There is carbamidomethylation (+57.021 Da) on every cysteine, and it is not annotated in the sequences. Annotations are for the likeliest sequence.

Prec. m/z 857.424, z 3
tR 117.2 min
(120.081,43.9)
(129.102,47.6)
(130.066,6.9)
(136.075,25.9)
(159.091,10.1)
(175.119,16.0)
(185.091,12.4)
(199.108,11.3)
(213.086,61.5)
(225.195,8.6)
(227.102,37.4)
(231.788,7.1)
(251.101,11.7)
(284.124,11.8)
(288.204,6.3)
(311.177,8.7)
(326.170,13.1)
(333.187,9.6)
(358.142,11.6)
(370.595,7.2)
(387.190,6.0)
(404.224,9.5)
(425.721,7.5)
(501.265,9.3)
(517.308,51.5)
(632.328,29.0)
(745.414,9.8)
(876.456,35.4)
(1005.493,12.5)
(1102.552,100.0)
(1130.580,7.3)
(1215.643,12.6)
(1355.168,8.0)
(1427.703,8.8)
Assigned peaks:
175.119  y1 +R
333.187  y3 +GT
404.224  y4 +A
517.308  y5 +L
632.328  y6 +D
745.414  y7 +L
876.456  y8 +M
1005.493  y9 +E
1102.552  y10 +P
1215.643  y11 +L
1427.703  y13 +PD
251.101  a2
185.091  PD-CO internal
199.108  PE-CO internal
213.086  PD internal
227.102  PE internal
284.124  APD internal
326.170  PDL internal
358.142  PEM internal
136.075  imm(Y)
Match: DYYKNGTVMAPDLPEMLDLAGTR 99%
Mods: none | Molecular formula: C112H176N28O37S2 | Monoisotopic mass: 2569.2193 Da | Protein: Microtubule-associated protein (MAP2, A0ABI7YUH5) | Residues: 961-983 | Taxon: Felis catus | Stretches of unproven order: D1-A10, P11-D12, G21-T22

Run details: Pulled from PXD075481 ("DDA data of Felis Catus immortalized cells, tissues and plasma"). The sample is from Felis catus. Experimental condition: material: brain tissue; health: healthy. Digestion enzyme: trypsin. MS2 spectra: HCD, acquired on Q Exactive HF.